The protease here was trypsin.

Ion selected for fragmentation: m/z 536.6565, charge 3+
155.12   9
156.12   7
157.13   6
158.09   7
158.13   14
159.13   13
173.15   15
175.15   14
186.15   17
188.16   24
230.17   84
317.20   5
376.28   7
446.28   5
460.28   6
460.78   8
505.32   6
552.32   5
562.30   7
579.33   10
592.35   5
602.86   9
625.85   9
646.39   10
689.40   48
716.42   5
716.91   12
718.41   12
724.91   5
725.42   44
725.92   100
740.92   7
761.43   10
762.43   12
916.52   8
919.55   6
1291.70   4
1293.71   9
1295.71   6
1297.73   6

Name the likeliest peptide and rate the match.
(tmt)-SSGTK(tmt)PSEK(tmt)
Confidence in the match: 0.99

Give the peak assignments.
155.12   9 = unknown
156.12   7 = unknown
157.13   6 = unknown
158.09   7 = unknown
158.13   14 = unknown
159.13   13 = unknown
173.15   15 = unknown
175.15   14 = unknown
186.15   17 = unknown
188.16   24 = unknown
230.17   84 = tag ion
317.20   5 = b1
376.28   7 = y1
446.28   5 = unknown
460.28   6 = b5^2
460.78   8 = unknown
505.32   6 = y2
552.32   5 = b7^2
562.30   7 = b4
579.33   10 = unknown
592.35   5 = y3
602.86   9 = unknown
625.85   9 = unknown
646.39   10 = y8^2
689.40   48 = y4
716.42   5 = unknown
716.91   12 = unknown
718.41   12 = unknown
724.91   5 = unknown
725.42   44 = unknown
725.92   100 = unknown
740.92   7 = unknown
761.43   10 = unknown
762.43   12 = unknown
916.52   8 = unknown
919.55   6 = unknown
1291.70   4 = unknown
1293.71   9 = unknown
1295.71   6 = unknown
1297.73   6 = unknown

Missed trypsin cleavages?
It has none.

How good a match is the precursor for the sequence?
Taking 536.6572 as the calculated m/z, the error equals -1.4 ppm.

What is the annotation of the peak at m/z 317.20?
The ion b1 gives the peak at m/z 317.20; it corresponds to the first residue (S), charge 1+.